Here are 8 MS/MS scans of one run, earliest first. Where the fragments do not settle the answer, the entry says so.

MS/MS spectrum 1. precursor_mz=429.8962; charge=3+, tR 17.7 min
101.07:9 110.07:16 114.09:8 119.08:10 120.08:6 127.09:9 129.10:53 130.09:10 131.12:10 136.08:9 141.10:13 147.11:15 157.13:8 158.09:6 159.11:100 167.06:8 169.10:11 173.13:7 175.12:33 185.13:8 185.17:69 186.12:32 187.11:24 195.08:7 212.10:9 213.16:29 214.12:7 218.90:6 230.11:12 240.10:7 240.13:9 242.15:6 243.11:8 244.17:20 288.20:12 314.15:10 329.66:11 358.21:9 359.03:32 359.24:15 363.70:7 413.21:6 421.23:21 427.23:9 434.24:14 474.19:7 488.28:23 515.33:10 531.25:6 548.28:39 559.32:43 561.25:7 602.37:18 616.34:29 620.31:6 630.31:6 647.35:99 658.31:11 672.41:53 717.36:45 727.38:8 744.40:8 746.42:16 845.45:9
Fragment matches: y1 = 147.11 | y2 = 244.17 | y3 = 358.21 | y5 = 620.31 | y6 = 717.36 | y7 = 845.45 | b2 = 214.12 | y1-H2O = 129.10 | y1-NH3 = 130.09 | a2 = 186.12 | imm. Q = 101.07 | imm. F = 120.08
Ranked matches:
1) NVTQKPFDNPK 90%
PTMs: none | Precursor error: +3.8 ppm

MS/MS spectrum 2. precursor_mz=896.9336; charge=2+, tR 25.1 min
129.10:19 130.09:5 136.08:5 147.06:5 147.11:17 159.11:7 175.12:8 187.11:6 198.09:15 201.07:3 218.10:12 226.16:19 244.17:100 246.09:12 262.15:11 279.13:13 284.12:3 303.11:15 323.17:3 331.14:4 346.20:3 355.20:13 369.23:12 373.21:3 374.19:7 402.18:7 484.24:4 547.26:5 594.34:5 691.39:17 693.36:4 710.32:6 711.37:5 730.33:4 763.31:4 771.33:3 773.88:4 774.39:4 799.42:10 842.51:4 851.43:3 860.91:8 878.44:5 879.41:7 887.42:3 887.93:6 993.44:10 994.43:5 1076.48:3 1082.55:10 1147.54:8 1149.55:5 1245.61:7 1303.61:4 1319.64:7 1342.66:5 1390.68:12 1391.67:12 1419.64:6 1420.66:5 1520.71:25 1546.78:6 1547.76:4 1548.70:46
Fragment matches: y1 = 147.11 | y2 = 244.17 | y3 = 373.21 | y4 = 547.26 | y5 = 710.32 | y8 = 993.44 | y9 = 1149.55 | y11 = 1319.64 | y12 = 1390.68 | y14 = 1546.78 | y14(2+) = 773.88 | y15(2+) = 860.91 | b2 = 246.09 | b3 = 303.11 | b4 = 402.18 | b8 = 799.42 | b11 = 1082.55 | b12 = 1245.61 | b13 = 1419.64 | b14 = 1548.70 | y1-H2O = 129.10 | y1-NH3 = 130.09 | y2-H2O = 226.16 | y3-H2O = 355.20 | a2 = 218.10 | a4 = 374.19 | a13 = 1391.67 | a14 = 1520.71 | precursor-H2O(2+) = 887.42 | internal PGE = 284.12 | internal C(pam)GV = 331.14 | imm. Y = 136.08 | y14(2+) 13C = 774.39
Ranked matches:
1) AC(pam)GVAGIRPGEYC(pam)EPK picked at isotope +1 99%
PTMs: propionamide on C2 and propionamide on C13

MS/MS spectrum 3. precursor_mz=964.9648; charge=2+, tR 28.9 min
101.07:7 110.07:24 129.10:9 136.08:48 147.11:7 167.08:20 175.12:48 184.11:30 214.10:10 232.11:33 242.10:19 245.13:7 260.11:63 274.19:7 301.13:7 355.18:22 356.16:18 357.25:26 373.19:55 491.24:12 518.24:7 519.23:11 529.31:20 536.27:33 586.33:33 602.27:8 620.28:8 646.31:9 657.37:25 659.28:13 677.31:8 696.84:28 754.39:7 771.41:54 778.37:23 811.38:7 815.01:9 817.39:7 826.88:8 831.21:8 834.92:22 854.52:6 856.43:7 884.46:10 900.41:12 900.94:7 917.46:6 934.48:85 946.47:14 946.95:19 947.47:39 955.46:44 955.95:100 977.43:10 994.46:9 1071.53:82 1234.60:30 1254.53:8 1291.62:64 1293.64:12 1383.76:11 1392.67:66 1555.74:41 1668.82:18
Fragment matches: y1 = 175.12 | y2 = 274.19 | y5 = 529.31 | y6 = 586.33 | y7 = 657.37 | y8 = 771.41 | y9 = 934.48 | y10 = 1071.53 | y10(2+) = 536.27 | y11 = 1234.60 | y12 = 1291.62 | y12(2+) = 646.31 | y13 = 1392.67 | y13(2+) = 696.84 | y14 = 1555.74 | y14(2+) = 778.37 | y15 = 1668.82 | y15(2+) = 834.92 | b2 = 260.11 | b3 = 373.19 | y8-NH3 = 754.39 | b2-H2O = 242.10 | b3-H2O = 355.18 | b3-NH3 = 356.16 | b4-H2O = 518.24 | b4-NH3 = 519.23 | b5-NH3 = 620.28 | b10-NH3 = 1254.53 | a1 = 101.07 | a2 = 232.11 | precursor-H2O(2+) = 955.46 | precursor-NH3(2+) = 955.95 | internal ML = 245.13 | internal YH = 301.13 | imm. H = 110.07 | imm. Y = 136.08
Ranked matches:
1) QMLYTGYHYNAGPSAVR picked at isotope +1 99%
PTMs: none

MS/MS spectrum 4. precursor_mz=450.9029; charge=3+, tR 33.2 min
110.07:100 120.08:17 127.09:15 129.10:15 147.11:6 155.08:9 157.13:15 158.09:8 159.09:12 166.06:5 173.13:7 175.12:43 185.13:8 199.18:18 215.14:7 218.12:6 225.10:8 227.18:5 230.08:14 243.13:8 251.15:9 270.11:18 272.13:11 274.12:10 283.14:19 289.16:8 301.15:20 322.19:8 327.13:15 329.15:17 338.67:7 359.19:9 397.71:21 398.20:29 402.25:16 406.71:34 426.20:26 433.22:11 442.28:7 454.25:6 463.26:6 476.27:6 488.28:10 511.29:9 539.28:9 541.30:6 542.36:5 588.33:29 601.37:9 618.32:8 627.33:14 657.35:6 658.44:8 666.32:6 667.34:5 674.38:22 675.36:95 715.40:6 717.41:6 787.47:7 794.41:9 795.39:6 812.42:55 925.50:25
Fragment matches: y1 = 175.12 | y2 = 289.16 | y3 = 402.25 | y4 = 588.33 | y5 = 675.36 | y6 = 812.42 | y6(2+) = 406.71 | y7 = 925.50 | y7(2+) = 463.26 | y9(2+) = 541.30 | y11(2+) = 627.33 | b2 = 155.08 | b3 = 270.11 | b4 = 327.13 | b5 = 426.20 | b6 = 539.28 | b7(2+) = 338.67 | y1-NH3 = 158.09 | y5-H2O = 657.35 | y6-H2O = 794.41 | y6-NH3 = 795.39 | y6-H2O(2+) = 397.71 | y7-H2O(2+) = 454.25 | y11-H2O(2+) = 618.32 | a2 = 127.09 | a5 = 398.20 | a6 = 511.29 | internal HS = 225.10 | internal GDG = 230.08 | internal IH = 251.15 | internal SW = 274.12 | internal GDGV = 329.15 | imm. H = 110.07 | imm. W = 159.09
Ranked matches:
1) PGDGVIHSWLNR 99%
PTMs: none | Precursor error: +2.1 ppm

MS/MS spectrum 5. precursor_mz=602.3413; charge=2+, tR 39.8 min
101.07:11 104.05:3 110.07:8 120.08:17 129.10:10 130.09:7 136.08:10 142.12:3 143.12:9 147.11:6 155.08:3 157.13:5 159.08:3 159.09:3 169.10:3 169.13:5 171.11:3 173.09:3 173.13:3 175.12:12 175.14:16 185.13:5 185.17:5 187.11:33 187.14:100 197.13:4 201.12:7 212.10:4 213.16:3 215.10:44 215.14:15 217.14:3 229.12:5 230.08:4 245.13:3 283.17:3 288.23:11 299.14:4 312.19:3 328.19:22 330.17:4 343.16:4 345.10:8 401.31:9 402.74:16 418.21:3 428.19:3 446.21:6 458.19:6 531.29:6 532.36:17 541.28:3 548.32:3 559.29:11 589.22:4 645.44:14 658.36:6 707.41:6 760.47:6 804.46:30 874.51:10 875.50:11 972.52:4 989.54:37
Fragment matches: y1 = 147.11 | y7 = 707.41 | y8 = 804.46 | y8(2+) = 402.74 | y9 = 875.50 | b2 = 215.10 | b3 = 328.19 | y1-H2O = 129.10 | y1-NH3 = 130.09 | a2 = 187.11 | internal PGG = 212.10 | internal PGGS = 299.14 | internal PGGSF = 446.21 | internal PGGSFL = 559.29 | imm. F = 120.08
Ranked matches:
1) DVLAPGGSFLVK picked at isotope +1 65%

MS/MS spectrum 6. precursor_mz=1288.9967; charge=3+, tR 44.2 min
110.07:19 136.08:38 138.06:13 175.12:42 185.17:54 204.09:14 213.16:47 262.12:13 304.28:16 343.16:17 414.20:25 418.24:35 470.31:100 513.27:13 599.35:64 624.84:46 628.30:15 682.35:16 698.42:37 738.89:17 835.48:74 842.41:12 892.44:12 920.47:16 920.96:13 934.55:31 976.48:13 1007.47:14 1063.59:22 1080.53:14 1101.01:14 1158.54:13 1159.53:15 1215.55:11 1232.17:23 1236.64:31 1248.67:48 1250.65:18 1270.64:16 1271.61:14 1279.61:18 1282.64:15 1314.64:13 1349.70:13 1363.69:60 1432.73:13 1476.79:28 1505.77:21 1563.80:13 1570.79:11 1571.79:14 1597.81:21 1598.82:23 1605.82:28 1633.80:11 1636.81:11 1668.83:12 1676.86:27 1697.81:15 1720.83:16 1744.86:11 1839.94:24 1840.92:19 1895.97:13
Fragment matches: y1 = 175.12 | y4 = 470.31 | y5 = 599.35 | y6 = 698.42 | y7 = 835.48 | y7(2+) = 418.24 | y8 = 934.55 | y9 = 1063.59 | y11 = 1248.67 | y11(2+) = 624.84 | y12 = 1363.69 | y12(2+) = 682.35 | y13 = 1476.79 | y13(2+) = 738.89 | y14 = 1605.82 | y15 = 1676.86 | y16 = 1839.94 | y16(2+) = 920.47 | y23(2+) = 1314.64 | y28(2+) = 1636.81 | y30(2+) = 1744.86 | b2 = 213.16 | b9 = 1080.53 | b10 = 1236.64 | b13 = 1505.77 | b14 = 1668.83 | b15(2+) = 892.44 | b29(2+) = 1697.81 | a2 = 185.17 | precursor-H2O(3+) = 1282.64 | internal FN = 262.12 | internal IDGQ = 414.20 | imm. H = 110.07 | imm. Y = 136.08
Ranked matches:
1) VIYTDFNINRPTAYN(deam)IQYAEIDGQEVHVEPVVR picked at isotope +1 65%
2) VIYTDFNINRPTAYNIQ(deam)YAEIDGQEVHVEPVVR picked at isotope +1 25%

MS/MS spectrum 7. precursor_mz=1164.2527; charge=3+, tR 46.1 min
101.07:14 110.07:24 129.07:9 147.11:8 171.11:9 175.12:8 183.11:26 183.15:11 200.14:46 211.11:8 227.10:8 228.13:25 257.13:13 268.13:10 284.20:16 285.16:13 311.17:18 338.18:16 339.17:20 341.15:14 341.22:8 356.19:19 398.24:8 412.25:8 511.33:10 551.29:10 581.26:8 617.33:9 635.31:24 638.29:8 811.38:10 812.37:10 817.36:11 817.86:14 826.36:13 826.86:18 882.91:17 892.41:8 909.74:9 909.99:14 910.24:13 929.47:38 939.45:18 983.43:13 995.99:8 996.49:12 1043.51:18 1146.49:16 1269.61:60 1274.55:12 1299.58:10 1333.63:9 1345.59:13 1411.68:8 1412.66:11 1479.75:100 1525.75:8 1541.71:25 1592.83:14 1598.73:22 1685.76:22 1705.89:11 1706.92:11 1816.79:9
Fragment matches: y1 = 147.11 | y5 = 617.33 | y8 = 929.47 | y9 = 1043.51 | y11 = 1269.61 | y11(2+) = 635.31 | y13 = 1479.75 | y14 = 1592.83 | b2 = 228.13 | b3 = 285.16 | b4 = 356.19 | b2-NH3 = 211.11 | b3-NH3 = 268.13 | b4-H2O = 338.18 | b4-NH3 = 339.17 | b6-NH3 = 581.26 | b7-NH3 = 638.29 | b16-H2O(2+) = 826.36 | b16-NH3(2+) = 826.86 | b17-H2O(2+) = 882.91 | b18-H2O(2+) = 939.45 | b19-H2O(2+) = 995.99 | a1 = 101.07 | a2 = 200.14 | internal GA = 129.07 | internal PE = 227.10 | internal QQ = 257.13 | internal PEN = 341.15 | internal PLPEN = 551.29 | imm. H = 110.07 | b19-H2O(2+) 13C = 996.49
Ranked matches:
1) QVGAQNGSDTEMNISHILIPLPENPSQQQVDK picked at isotope +3 65%
2) QVGAQN(deam)GSDTEMNISHILIPLPENPSQQQVDK picked at isotope +2 15%
3) QVGAQNGSDTEMN(deam)ISHILIPLPENPSQQQVDK picked at isotope +2 5%
Deamidation and a 13C precursor both add about 1 Da.

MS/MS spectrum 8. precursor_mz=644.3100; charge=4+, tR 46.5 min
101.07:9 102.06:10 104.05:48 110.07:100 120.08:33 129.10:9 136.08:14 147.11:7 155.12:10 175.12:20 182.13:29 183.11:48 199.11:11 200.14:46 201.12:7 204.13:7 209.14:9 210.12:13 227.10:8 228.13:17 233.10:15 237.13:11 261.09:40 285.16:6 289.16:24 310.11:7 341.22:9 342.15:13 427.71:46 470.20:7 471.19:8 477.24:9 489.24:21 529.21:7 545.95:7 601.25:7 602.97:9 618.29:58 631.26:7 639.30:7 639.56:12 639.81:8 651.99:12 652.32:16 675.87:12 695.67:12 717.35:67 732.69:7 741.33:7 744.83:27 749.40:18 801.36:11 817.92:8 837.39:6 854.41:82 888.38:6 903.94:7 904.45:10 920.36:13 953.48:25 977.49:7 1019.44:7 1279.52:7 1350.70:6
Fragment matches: y1 = 175.12 | y2 = 289.16 | y4 = 489.24 | y5 = 618.29 | y6 = 717.35 | y7 = 854.41 | y7(2+) = 427.71 | y8 = 953.48 | y8(2+) = 477.24 | y12(2+) = 675.87 | y13(2+) = 749.40 | y14(2+) = 817.92 | y16(2+) = 903.94 | y16(3+) = 602.97 | y17(2+) = 977.49 | y17(3+) = 651.99 | y18(3+) = 695.67 | b2 = 228.13 | b11 = 1279.52 | y7-NH3 = 837.39 | b2-H2O = 210.12 | b3-NH3 = 342.15 | b4-H2O = 470.20 | b4-NH3 = 471.19 | b5-H2O = 601.25 | b8-H2O = 920.36 | b9-H2O(2+) = 529.21 | b11-H2O(2+) = 631.26 | b13-H2O(2+) = 744.83 | b14-H2O(2+) = 801.36 | a1 = 101.07 | a2 = 200.14 | precursor-H2O(4+) = 639.30 | precursor-NH3(4+) = 639.56 | internal VH-CO = 209.14 | internal ME-CO = 233.10 | internal VH = 237.13 | internal ME = 261.09 | internal GDH = 310.11 | internal LNI = 341.22 | imm. E = 102.06 | imm. M = 104.05 | imm. H = 110.07 | imm. F = 120.08 | precursor-NH3(4+) 13C = 639.81 | y17(3+) 13C = 652.32 | y16(2+) 13C = 904.45
Ranked matches:
1) QVMEMFGDHFGLNIVHVEAENR picked at isotope +2 99%
PTMs: none

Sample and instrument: The sample was digested using trypsin. The instrument used was Q Exactive.